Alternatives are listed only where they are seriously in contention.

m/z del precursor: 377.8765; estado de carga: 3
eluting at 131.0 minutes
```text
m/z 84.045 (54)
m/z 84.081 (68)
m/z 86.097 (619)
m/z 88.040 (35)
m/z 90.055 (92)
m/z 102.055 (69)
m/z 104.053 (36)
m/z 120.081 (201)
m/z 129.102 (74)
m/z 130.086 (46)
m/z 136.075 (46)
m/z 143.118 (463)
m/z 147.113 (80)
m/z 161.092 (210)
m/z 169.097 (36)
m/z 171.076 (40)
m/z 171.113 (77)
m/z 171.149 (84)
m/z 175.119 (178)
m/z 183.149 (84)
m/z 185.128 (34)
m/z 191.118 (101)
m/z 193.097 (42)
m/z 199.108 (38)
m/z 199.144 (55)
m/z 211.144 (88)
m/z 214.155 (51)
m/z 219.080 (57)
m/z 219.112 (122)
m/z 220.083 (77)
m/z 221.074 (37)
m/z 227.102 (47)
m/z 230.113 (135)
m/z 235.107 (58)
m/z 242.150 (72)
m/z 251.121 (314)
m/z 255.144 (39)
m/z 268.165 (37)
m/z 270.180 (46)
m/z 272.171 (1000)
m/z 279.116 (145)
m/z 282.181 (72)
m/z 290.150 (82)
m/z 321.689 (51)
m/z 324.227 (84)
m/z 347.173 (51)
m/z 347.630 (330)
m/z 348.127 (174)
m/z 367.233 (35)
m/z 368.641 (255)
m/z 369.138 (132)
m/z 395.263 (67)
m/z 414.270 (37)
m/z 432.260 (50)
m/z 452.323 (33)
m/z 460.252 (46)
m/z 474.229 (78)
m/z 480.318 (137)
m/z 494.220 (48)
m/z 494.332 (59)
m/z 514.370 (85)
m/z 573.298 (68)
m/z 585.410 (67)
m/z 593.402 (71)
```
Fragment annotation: {"86.097": "Imm-L/I", "88.040": "Imm-D", "120.081": "Imm-F", "143.118": "a2", "171.113": "b2", "175.119": "y1", "214.155": "a3", "242.150": "b3", "255.144": "y2-NH3", "270.180": "internal AVV", "272.171": "y2", "290.150": "internal AFA", "432.260": "a5", "460.252": "b5", "474.229": "y4", "573.298": "y5"}
Top hit: GIAFAVVSDPR
Match probability: 99%
Elemental formula: C51H82N14O15 | Theoretical neutral mass: 1130.6084 Da | Matched intensity: 43% | Bond coverage: 7 of 10 | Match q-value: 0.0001 | Neutral mass: 1130.608 Da | Order not shown by the fragments: G1-I2, F4-A5, S8-D9

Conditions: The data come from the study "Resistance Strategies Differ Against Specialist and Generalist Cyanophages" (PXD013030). Experimental condition: organism: Synechococcus; treatment: cyanophage infection. Cleavage enzyme: trypsin. Instrument used: Q Exactive. Fragmentation used: HCD.